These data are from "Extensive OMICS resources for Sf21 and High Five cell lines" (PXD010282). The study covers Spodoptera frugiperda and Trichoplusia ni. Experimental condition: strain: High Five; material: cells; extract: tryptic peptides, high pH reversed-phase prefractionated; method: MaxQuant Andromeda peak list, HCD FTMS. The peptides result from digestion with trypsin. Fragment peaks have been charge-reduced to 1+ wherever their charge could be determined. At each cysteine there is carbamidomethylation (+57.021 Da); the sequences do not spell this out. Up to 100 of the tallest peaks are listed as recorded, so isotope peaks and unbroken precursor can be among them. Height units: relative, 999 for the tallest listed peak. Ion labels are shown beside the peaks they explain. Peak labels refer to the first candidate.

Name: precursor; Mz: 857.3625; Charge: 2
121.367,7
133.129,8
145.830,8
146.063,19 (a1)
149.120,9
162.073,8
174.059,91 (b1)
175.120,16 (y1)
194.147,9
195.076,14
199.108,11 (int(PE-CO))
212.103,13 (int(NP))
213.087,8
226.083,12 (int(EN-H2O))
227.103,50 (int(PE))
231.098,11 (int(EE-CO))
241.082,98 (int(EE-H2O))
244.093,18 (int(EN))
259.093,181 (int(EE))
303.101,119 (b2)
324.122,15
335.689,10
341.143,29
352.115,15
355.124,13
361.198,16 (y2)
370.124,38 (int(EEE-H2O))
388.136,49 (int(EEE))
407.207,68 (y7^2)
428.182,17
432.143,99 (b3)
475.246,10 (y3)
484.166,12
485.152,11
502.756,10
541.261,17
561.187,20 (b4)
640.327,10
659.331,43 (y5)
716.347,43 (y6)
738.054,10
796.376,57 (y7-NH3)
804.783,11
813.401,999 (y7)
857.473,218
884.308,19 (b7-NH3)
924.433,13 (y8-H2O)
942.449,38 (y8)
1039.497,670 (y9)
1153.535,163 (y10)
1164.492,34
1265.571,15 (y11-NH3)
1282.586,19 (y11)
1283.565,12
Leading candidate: [Acetyl]-MEEENPEPGPSNWR
Probability: 99%
Other contenders: none in contention
Modified residues: acetylation on the N-terminus
Chemical formula: C72H104N20O27S
Matched intensity: 85%
Organism: Trichoplusia ni
Stretches of unproven order: P10-S11